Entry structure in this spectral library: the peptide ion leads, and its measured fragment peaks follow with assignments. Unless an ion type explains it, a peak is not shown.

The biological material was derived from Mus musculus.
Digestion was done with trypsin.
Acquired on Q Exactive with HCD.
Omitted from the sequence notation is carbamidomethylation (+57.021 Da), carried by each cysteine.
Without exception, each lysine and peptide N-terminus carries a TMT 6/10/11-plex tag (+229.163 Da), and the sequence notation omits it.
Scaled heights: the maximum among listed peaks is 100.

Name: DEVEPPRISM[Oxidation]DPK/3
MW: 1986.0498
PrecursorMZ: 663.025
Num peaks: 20
102.056 3 E immonium
112.087 2 R-NH3 immonium
230.171 28 whole tag
345.198 18 b1
351.214 2 internal PPR
376.276 15 y1
446.246 7 a2
455.318 2 y2-H2O
473.329 100 y2
474.240 22 b2
526.784 4 b7++
545.312 3 a3
573.309 14 b3
641.692 21 p-CH4SO+++
674.357 6 a4
699.367 2 y10-NH3++
702.352 40 b4
757.872 3 b11++
758.426 2 y5-CH4SO
1035.531 2 b7-NH3
How sure: confident, 99%

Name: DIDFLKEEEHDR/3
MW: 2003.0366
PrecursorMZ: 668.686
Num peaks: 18
102.056 5 E immonium
110.072 56 H immonium
112.087 4 R-NH3 immonium
120.081 9 F immonium
158.093 8 y1-NH3
175.119 58 y1
230.171 100 whole tag
345.198 21 b1
427.205 10 y3
430.288 4 a2
556.247 5 y4
573.309 25 b3
685.291 6 y5
716.373 6 y9++
720.379 5 b4
724.907 6 b8++
789.427 5 b9++
789.930 5 b9++ M+1
How sure: confident, 99%

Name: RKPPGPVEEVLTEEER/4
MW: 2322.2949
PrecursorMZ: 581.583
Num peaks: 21
102.056 31 E immonium
158.093 13 y1-NH3
175.119 67 y1
230.171 100 whole tag
304.162 30 y2
364.575 15 b6+++
433.205 14 y3
440.611 15 b8+++
440.947 18 b8+++ M+1
483.627 27 b9+++
489.320 19 b5-NH3++
497.833 10 b5++
546.361 8 b6++
562.248 13 y4
595.894 9 b7++
660.414 31 b8++
663.295 27 y5
724.935 47 b9++
725.435 49 b9++ M+1
774.474 9 b10++
776.377 19 y6
How sure: confident, 99%

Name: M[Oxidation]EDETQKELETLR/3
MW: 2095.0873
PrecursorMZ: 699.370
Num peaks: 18
102.056 5 E immonium
112.087 6 R-NH3 immonium
158.093 13 y1-NH3
175.119 56 y1
230.170 68 whole tag
271.177 6 y2-NH3
288.203 7 y2
389.251 22 y3
442.250 10 b2-CH4SO
557.277 44 b3-CH4SO
623.375 5 y8++
631.378 13 y5
673.897 10 y9++
678.037 100 p-CH4SO+++
686.318 9 b4-CH4SO
729.410 6 y10-H2O++
738.417 16 y10++
851.447 6 y12-H2O++
How sure: confident, 98%

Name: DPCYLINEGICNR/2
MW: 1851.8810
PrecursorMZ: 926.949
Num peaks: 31
112.087 6 R-NH3 immonium
133.043 8 C(cam) immonium
136.076 11 Y immonium
158.093 7 y1-NH3
175.119 17 y1
230.096 3 internal PC-CO
230.170 58 whole tag
244.093 6 internal NE
258.091 14 internal PC
272.135 6 y2-NH3
289.162 4 y2
345.197 100 b1
421.155 11 internal PCY
432.166 6 y3-NH3
442.251 2 b2
449.193 3 y3
534.238 2 internal PCYL
574.287 7 a3
602.281 13 b3
619.298 26 y5
737.348 10 a4
765.343 14 b4
850.430 4 a5
862.383 7 y7
878.427 16 b5
975.469 7 y8
991.509 6 b6
1088.546 5 y9
1251.604 4 y10
1508.696 19 y12
1509.699 23 y12 M+1
How sure: confident, 99%

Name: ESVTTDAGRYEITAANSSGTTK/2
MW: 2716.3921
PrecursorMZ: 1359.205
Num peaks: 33
230.170 100 whole tag
331.217 18 a1
359.212 25 b1
376.276 53 y1
418.250 7 a2
446.244 32 b2
477.324 28 y2
517.319 12 a3
545.314 11 b3
578.371 11 y3
628.351 3 b4-H2O
635.392 21 y4
646.361 12 b4
722.426 17 y5
747.411 4 b5
809.454 17 y6
818.414 6 b13-NH3++
862.435 56 b6
892.969 3 y15++
905.492 3 y7-H2O
906.476 4 y7-NH3
923.497 9 y7
928.489 59 y16++
933.476 9 b7
994.537 11 y8
1065.581 6 y9
1066.575 7 y9 M+1
1166.625 9 y10
1180.106 4 y21++
1279.706 3 y11
1350.196 12 p-H2O++
1350.701 26 p-NH3++
1438.701 9 b11
How sure: confident, 99%